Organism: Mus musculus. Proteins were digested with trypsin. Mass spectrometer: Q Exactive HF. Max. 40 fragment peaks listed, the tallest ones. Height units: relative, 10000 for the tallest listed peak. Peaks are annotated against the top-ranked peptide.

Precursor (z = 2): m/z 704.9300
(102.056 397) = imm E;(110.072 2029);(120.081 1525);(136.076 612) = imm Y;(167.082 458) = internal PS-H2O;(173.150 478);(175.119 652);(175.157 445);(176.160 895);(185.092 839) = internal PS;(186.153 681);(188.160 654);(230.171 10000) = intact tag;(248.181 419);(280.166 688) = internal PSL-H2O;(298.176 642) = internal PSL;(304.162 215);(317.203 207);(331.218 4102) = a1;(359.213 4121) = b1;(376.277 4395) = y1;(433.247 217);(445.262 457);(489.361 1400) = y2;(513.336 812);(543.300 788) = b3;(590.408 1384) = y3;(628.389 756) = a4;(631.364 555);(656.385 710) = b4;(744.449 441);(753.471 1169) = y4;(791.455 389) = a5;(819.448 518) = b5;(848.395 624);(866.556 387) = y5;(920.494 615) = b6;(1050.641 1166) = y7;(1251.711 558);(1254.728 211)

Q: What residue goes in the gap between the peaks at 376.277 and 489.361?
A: gap=113.084; residue=leucine or isoleucine (L/I); residue mass=113.084

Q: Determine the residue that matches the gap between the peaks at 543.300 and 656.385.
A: The spacing comes out at 113.085. That corresponds to leucine or isoleucine (L/I), residue mass 113.084.

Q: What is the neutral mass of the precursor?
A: 1407.845 Da, found by subtracting 1.00728 from the m/z and multiplying the difference by 2.

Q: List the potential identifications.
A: (tmt)-EPSLYTIK(tmt) [firm]

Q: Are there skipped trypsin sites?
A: No site was missed.

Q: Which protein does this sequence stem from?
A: Coatomer subunit zeta-2 (Copz2, Q9JHH9), residues 35 to 42.

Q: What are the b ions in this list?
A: b1, b3, b4, b5 and b6.